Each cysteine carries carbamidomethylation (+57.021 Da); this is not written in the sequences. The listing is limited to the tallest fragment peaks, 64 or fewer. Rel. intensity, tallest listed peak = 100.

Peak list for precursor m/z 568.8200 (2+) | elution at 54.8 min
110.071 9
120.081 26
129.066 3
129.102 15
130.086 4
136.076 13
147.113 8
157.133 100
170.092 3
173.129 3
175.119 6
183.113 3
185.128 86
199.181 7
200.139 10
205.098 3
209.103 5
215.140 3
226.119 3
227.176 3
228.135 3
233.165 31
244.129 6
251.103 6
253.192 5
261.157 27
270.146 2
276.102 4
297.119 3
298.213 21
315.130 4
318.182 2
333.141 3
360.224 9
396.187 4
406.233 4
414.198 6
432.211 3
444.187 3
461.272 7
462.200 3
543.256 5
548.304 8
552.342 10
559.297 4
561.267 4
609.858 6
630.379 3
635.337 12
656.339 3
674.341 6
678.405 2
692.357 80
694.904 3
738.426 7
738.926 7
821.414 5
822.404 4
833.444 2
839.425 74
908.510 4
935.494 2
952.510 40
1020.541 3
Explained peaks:
157.13: a2
185.13: b2
692.36: y7
839.43: y8
952.51: y9
261.16: y2
120.08: imm(F)
298.21: b3
129.10: y1-H2O
635.34: y6
360.22: y3
548.30: y5
147.11: y1
461.27: y4
199.18: internal IL-CO
674.34: y7-H2O
244.13: y2-NH3
821.41: y8-H2O
130.09: y1-NH3
822.40: y8-NH3
227.18: internal IL
205.10: internal FG
333.14: internal GSST
318.18: internal LFG
Likeliest peptide: AILFGSSTVNK
Estimated confidence: 99%
Monoisotopic mass: 1135.6237 Da
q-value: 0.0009
Order not shown by the fragments: A1-I2

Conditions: Proteins were cut into peptides with trypsin. Run on Orbitrap Exploris 480, fragmented with HCD.